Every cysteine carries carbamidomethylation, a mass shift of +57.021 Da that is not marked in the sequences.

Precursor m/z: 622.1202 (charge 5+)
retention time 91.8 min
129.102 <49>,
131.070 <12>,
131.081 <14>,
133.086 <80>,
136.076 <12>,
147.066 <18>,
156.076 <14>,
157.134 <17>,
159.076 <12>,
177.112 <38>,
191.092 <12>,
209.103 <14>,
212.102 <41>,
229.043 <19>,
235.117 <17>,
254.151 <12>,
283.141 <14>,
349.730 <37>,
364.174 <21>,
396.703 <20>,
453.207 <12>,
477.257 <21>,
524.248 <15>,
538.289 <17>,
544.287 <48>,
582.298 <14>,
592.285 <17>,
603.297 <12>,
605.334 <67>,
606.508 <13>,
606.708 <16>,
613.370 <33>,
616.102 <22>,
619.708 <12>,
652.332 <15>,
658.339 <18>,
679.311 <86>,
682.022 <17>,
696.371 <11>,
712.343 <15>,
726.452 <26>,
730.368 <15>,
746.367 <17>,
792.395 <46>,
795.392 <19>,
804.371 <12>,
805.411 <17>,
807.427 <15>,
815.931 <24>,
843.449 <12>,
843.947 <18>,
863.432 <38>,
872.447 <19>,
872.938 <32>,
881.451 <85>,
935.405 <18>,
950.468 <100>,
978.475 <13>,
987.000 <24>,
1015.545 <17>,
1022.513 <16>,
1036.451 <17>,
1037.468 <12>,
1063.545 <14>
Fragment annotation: {"156.076": "y1 +H", "364.174": "y3 +HA", "477.257": "y4 +L", "592.285": "y5 +D", "679.311": "y6 +S", "792.395": "y7 +L", "396.703": "y7^2", "863.432": "y8 +A", "950.468": "y9 +S", "1063.545": "y10 +L", "129.102": "b2^2 +KK", "613.370": "b6", "726.452": "b7 +L", "815.931": "b16^2", "544.287": "b16^3", "881.451": "b17^2 +M", "987.000": "b19^2 +PN", "658.339": "b19^3", "1022.513": "b20^2 +A", "682.022": "b20^3", "209.103": "y2-18", "807.427": "b16-17^2", "872.447": "b17-18^2", "872.938": "b17-17^2", "978.475": "b19-17^2", "131.081": "int(SA-28)", "159.076": "int(SA)", "212.102": "int(PN)", "283.141": "int(PNA)", "453.207": "int(SDLH)"}
Peptide call: KKVADALTNAVAHVD[Dehydrated]DMPNALSALSDLHAH 30%; alternatively KKVADALTNAVAHVDD[Dehydrated]MPNALSALSDLHAH 30%; alternatively KKVADALT[Dehydrated]NAVAHVDDMPNALSALSDLHAH 20%
Too few site-determining ions to place the modification firmly.
Protein's organism: Homo sapiens

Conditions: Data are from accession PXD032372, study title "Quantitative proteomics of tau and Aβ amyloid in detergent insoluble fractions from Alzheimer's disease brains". Sampled organism(s): Homo sapiens. The protein sample was treated with Lys-N for digestion. Instrument: Orbitrap Eclipse, HCD.